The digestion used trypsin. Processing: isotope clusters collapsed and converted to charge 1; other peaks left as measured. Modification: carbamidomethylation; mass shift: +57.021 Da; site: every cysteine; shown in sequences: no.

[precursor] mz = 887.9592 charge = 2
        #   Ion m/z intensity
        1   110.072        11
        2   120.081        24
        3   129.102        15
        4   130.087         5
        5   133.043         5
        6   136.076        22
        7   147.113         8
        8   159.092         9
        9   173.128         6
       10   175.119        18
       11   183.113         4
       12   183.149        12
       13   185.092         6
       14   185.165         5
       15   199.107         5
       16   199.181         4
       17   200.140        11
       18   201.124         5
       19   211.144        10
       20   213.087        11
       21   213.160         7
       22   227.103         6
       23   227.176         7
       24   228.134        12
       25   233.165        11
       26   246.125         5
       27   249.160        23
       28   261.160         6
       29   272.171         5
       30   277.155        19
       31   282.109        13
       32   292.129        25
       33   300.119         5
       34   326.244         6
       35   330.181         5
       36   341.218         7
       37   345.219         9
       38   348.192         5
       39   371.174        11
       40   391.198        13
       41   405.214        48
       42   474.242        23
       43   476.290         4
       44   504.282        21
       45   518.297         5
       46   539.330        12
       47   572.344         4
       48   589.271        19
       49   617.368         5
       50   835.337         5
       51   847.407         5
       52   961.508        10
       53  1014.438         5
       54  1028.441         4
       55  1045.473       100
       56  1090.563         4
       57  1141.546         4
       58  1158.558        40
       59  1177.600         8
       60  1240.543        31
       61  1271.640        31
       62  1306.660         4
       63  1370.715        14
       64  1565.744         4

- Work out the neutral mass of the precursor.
  The m/z less the proton mass (1.00728), all multiplied by 2, is 1773.904 Da.

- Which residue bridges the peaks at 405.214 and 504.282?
  Spacing 99.068 -> valine (V), residue mass 99.068.

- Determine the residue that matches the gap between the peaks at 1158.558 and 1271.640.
  The residue mass of leucine or isoleucine (L/I) is 113.084, which matches the gap of 113.082.

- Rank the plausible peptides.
  - IYQVILPLMDDNNAR	99%

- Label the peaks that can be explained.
    175.119 y1
  474.242 y4
  589.271 y5
  835.337 y7
  1045.473 y9
  1158.558 y10
  1271.640 y11
  1370.715 y12
  277.155 b2
  405.214 b3
  504.282 b4
  617.368 b5
  1028.441 y9-NH3
  249.160 a2
  476.290 a4
  183.149 int LP-CO
  185.165 int VI-CO
  199.181 int IL-CO
  200.140 int QV-CO
  211.144 int LP
  213.160 int VI
  227.176 int IL
  228.134 int QV
  292.129 int YQ
  326.244 int VIL
  341.218 int QVI
  391.198 int YQV
  136.076 imm Y

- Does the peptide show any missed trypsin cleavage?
  There are none.

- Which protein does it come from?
  Uncharacterized protein LOC118279006 (LOC118279006, A0A9R0F3W3, Spodoptera frugiperda), residues 316 to 330 (shared; other genes: 1).

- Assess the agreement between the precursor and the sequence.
  Calculated m/z: 887.9615; error: -2.5 ppm.